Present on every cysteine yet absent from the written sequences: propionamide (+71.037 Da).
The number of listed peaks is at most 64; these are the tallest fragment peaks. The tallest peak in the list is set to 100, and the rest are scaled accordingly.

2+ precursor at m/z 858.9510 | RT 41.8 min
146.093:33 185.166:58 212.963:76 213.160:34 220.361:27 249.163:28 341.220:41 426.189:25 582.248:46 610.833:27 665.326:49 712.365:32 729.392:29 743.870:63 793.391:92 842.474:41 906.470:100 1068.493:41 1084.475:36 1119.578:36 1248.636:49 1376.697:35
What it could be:
#1 IVQQENVIQTM[+15.9949]ELR, 99%
Precursor error: -0.1 ppm
Share of listed intensity explained: 66%
Backbone bonds with an ion: 8 of 13
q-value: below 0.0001
Protein: Sorting nexin-8 (SNX8, Q2KHV6)
Protein's organism: Bos taurus
Measured neutral mass: 1715.887 Da
Order taken from the database: I1-V2, T10-R14
Marked peaks:
146.093 33 ?
185.166 58 a2
212.963 76 ?
213.160 34 b2
220.361 27 ?
249.163 28 ?
341.220 41 b3
426.189 25 ?
582.248 46 ?
610.833 27 ?
665.326 49 y5
712.365 32 b6
729.392 29 y6-64
743.870 63 y12-18^2+
793.391 92 y6
842.474 41 y7-64
906.470 100 y7
1068.493 41 ?
1084.475 36 ?
1119.578 36 y9
1248.636 49 y10
1376.697 35 y11

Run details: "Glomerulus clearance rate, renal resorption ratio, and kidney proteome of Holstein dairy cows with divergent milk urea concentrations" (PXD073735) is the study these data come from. This one is from Bos taurus. Sample details: strain: German Holstein; material: kidney cortex and medulla; medium: total mixed ration, 15% crude protein. Digest: trypsin. Analysis was carried out on Q Exactive HF.